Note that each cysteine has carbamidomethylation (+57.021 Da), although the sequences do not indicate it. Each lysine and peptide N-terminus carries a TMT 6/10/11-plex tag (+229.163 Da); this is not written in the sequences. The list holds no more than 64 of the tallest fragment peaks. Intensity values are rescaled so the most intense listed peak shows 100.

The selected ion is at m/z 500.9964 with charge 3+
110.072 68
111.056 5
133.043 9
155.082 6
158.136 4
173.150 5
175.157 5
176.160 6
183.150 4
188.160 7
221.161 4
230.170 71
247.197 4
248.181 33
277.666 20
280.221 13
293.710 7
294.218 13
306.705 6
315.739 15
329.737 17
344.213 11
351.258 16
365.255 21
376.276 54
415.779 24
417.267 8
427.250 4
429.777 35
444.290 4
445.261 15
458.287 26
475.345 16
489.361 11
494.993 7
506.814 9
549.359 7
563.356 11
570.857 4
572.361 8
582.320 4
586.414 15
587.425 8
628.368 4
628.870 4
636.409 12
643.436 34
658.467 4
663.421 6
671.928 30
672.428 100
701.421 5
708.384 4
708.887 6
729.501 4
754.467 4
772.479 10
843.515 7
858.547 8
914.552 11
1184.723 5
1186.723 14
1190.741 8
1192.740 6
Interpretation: KAAEGPLK
Confidence: firm, 99%
Runners-up: -
Modifications: only the fixed ones | Formula: C60[13C]12H124N13[15N]3O17 | Bonds covered: 7 of 7 | Precursor neutral mass: 1499.967 Da | Order taken from the database: none
Assigned peaks:
110.072 68 ?
111.056 5 ?
133.043 9 ?
155.082 6 ?
158.136 4 ?
173.150 5 ?
175.157 5 ?
176.160 6 ?
183.150 4 ?
188.160 7 ?
221.161 4 ?
230.170 71 cleaved tag
247.197 4 ?
248.181 33 ?
277.666 20 ?
280.221 13 ?
293.710 7 y3 2+
294.218 13 b1 2+
306.705 6 ?
315.739 15 ?
329.737 17 b2 2+
344.213 11 ?
351.258 16 ?
365.255 21 b3 2+
376.276 54 y1
415.779 24 ?
417.267 8 ?
427.250 4 ?
429.777 35 b4 2+
444.290 4 ?
445.261 15 ?
458.287 26 b5 2+
475.345 16 ?
489.361 11 y2
494.993 7 prec-H2O 3+
506.814 9 b6 2+
549.359 7 ?
563.356 11 b7 2+
570.857 4 ?
572.361 8 ?
582.320 4 ?
586.414 15 y3
587.425 8 b1
628.368 4 ?
628.870 4 ?
636.409 12 ?
643.436 34 y4
658.467 4 b2
663.421 6 ?
671.928 30 ?
672.428 100 ?
701.421 5 ?
708.384 4 ?
708.887 6 ?
729.501 4 b3
754.467 4 y5-H2O
772.479 10 y5
843.515 7 y6
858.547 8 b4
914.552 11 y7
1184.723 5 ?
1186.723 14 ?
1190.741 8 ?
1192.740 6 ?

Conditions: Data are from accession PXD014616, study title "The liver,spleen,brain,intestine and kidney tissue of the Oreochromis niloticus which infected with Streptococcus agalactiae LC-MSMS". Organism: Oreochromis niloticus niloticus. Recorded for this sample: fraction: 5. Digestion enzyme: trypsin. For these measurements the instrument was Q Exactive and fragmentation was done by HCD.